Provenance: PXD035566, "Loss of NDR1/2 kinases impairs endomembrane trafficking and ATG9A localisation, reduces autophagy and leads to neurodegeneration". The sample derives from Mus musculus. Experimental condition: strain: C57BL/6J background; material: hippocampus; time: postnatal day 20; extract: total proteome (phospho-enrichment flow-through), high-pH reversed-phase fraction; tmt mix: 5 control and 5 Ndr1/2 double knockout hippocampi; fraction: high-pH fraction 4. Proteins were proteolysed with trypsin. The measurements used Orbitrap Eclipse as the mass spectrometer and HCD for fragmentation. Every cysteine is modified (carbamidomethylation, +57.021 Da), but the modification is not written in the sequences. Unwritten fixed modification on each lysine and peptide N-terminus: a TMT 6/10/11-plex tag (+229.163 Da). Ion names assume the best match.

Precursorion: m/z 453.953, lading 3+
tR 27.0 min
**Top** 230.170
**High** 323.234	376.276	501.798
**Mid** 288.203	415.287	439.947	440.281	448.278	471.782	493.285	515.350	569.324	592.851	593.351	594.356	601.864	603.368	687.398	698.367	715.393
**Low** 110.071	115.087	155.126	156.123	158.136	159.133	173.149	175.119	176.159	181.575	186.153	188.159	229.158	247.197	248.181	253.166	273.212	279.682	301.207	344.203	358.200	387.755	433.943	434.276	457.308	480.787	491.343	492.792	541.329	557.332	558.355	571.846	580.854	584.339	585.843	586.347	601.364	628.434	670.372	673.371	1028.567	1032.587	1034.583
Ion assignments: 376.28 (y_1 +K), 323.23 (y_3^2 +LR), 387.76 (y_4^2 +E), 301.21 (b_1 +A), 457.31 (b_2 +R), 229.16 (b_2^2), 586.35 (b_3 +E), 715.39 (b_4 +E), 358.20 (b_4^2), 492.79 (b_6^2 +LR), 515.35 (y_2-17), 628.43 (y_3-17), 440.28 (b_2-17), 569.32 (b_3-17), 698.37 (b_4-17), 273.21 (a_1), 558.36 (a_3), 687.40 (a_4), 448.28 (prec-17^3), 230.17 (intact tag)
Assignment: AREELRK
P(correct): 0.99
Monoisotopic mass: 1358.8400 Da
Matched intensity: 47%
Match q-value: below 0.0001
Protein match: Transcription elongation factor A (SII)-like 6 (Tceal6, Q9DB24)
Location: 148-154
Taxon: Mus musculus
Neutral mass: 1358.837 Da
Order taken from the database: L5-R6